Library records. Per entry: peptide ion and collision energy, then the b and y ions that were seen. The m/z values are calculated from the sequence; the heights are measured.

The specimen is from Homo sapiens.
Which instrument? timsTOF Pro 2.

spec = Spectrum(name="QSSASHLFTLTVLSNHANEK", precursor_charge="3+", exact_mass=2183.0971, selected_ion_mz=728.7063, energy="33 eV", mz=[390.198, 456.730, 506.265, 536.775, 598.294, 711.342, 712.337, 799.369, 905.976, 912.453, 1225.654], intensity=[69, 77, 100, 66, 39, 30, 51, 66, 81, 64, 16], assignment=["y3", "y8^2", "y9^2", "b10^2", "y5", "b7", "y6", "y7", "y16^2", "y8", "y11"])

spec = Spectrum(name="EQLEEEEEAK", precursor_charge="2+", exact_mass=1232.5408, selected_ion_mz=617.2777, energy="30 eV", mz=[258.108, 347.193, 371.193, 476.235, 500.235, 605.278, 629.278, 734.320, 863.363, 976.447, 1016.405], intensity=[96, 100, 55, 24, 76, 16, 50, 88, 69, 78, 32], assignment=["b2", "y3", "b3", "y4", "b4", "y5", "b5", "y6", "y7", "y8", "b8"])

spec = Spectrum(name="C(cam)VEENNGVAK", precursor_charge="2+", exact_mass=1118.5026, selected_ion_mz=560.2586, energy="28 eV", mz=[260.106, 602.326, 731.368, 746.277, 803.299, 860.411, 959.479], intensity=[59, 42, 33, 35, 37, 100, 32], assignment=["b2", "y6", "y7", "b6", "b7", "y8", "y9"])